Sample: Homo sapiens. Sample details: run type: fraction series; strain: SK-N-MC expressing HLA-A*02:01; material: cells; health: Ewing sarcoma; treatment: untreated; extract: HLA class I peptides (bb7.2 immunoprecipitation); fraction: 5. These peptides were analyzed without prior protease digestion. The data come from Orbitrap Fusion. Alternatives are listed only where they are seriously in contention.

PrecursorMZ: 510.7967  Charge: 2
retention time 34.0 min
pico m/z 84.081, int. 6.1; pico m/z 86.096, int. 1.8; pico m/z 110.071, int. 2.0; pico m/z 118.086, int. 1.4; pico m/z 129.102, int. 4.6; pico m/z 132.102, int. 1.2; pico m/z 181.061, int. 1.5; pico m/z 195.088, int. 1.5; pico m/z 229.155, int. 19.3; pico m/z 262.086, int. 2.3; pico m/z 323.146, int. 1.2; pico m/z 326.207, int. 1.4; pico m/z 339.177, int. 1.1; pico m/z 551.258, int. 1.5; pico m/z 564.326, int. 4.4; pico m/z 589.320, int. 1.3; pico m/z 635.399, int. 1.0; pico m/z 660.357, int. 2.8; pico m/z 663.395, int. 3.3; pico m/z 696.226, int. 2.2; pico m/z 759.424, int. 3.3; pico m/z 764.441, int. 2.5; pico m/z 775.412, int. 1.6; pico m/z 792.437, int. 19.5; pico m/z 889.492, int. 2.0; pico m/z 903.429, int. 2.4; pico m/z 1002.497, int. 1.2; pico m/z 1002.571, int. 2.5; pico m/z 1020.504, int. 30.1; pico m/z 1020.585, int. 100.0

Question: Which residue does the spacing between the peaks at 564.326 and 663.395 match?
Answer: The gap equals 99.069 and corresponds to valine (V), which has a residue mass of 99.068.

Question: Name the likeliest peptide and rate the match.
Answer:
- KLQGHVEPL (secure)

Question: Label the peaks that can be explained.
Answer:
ion	m/z
y(1)	132.10
y(2)	229.16
b(5)	564.33
b(6)	663.40
b(7)	792.44
b(8)	889.49
b(7)-NH3	775.41
a(6)	635.40
a(7)	764.44
parent	1020.59
int(QGH)	323.15
imm(K-NH3)	84.08
imm(L/I)	86.10
imm(H)	110.07

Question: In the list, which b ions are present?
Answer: b5, b6, b7 and b8.

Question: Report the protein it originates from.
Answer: E3 ubiquitin-protein ligase TRIM41 (TRIM41, Q8WV44), residues 273 to 281.

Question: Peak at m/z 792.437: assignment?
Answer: The ion at m/z 792.437 is b(7), corresponding to the first 7 residues (KLQGHVE), charge 1+.